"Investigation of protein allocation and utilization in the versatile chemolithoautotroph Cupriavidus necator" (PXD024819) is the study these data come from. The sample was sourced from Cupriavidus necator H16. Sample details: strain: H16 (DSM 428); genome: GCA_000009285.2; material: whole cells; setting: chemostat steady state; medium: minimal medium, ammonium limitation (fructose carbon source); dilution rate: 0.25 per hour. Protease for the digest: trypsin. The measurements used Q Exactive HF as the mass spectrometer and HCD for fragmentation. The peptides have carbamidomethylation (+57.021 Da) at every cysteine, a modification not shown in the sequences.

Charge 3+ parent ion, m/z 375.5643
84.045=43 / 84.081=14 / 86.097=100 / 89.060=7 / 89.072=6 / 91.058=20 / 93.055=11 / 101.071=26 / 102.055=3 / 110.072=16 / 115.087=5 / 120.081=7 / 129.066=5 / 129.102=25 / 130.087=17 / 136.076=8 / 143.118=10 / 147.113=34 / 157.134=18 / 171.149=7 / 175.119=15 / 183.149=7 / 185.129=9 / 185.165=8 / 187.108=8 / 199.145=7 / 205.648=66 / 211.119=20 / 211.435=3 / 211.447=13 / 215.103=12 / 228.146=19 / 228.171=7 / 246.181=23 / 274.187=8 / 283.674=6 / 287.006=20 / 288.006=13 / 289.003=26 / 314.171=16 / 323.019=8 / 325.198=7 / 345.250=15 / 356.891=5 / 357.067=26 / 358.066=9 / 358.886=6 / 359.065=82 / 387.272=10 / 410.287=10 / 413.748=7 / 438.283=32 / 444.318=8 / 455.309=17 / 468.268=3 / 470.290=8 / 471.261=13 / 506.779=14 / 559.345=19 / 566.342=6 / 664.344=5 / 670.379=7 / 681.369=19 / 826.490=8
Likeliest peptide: ARPLQDVVVK (secure, 99%)
PTMs: none
Monoisotopic mass: 1123.6713 Da
Precursor mass error: -0.2 ppm
Explained intensity: 46%
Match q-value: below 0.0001
Protein: Large ribosomal subunit assembly factor BipA (typA, Q0K9D1)
Protein positions: 231-240
Protein's organism: Cupriavidus necator
Observed mass: 1123.671 Da
Stretches of unproven order: A1-R2
Ions assigned:
84.045=43 immonium Q-NH3 / 84.081=14 immonium K-NH3 / 86.097=100 immonium L/I / 89.060=7 ? / 89.072=6 ? / 91.058=20 ? / 93.055=11 ? / 101.071=26 immonium Q / 102.055=3 ? / 110.072=16 ? / 115.087=5 ? / 120.081=7 ? / 129.066=5 ? / 129.102=25 y(1)-H2O+ / 130.087=17 y(1)-NH3+ / 136.076=8 ? / 143.118=10 ? / 147.113=34 y(1)+ / 157.134=18 ? / 171.149=7 ? / 175.119=15 ? / 183.149=7 ? / 185.129=9 ? / 185.165=8 ? / 187.108=8 ? / 199.145=7 ? / 205.648=66 ? / 211.119=20 b(2)-NH3+ / 211.435=3 ? / 211.447=13 ? / 215.103=12 ? / 228.146=19 b(2)+ / 228.171=7 y(2)-H2O+ / 246.181=23 y(2)+ / 274.187=8 ? / 283.674=6 b(5)++ / 287.006=20 ? / 288.006=13 ? / 289.003=26 ? / 314.171=16 int. DVV / 323.019=8 ? / 325.198=7 b(3)+ / 345.250=15 y(3)+ / 356.891=5 ? / 357.067=26 ? / 358.066=9 ? / 358.886=6 ? / 359.065=82 ? / 387.272=10 ? / 410.287=10 a(4)+ / 413.748=7 ? / 438.283=32 b(4)+ / 444.318=8 y(4)+ / 455.309=17 ? / 468.268=3 ? / 470.290=8 ? / 471.261=13 ? / 506.779=14 ? / 559.345=19 y(5)+ / 566.342=6 b(5)+ / 664.344=5 b(6)-NH3+ / 670.379=7 y(6)-NH3+ / 681.369=19 b(6)+ / 826.490=8 ?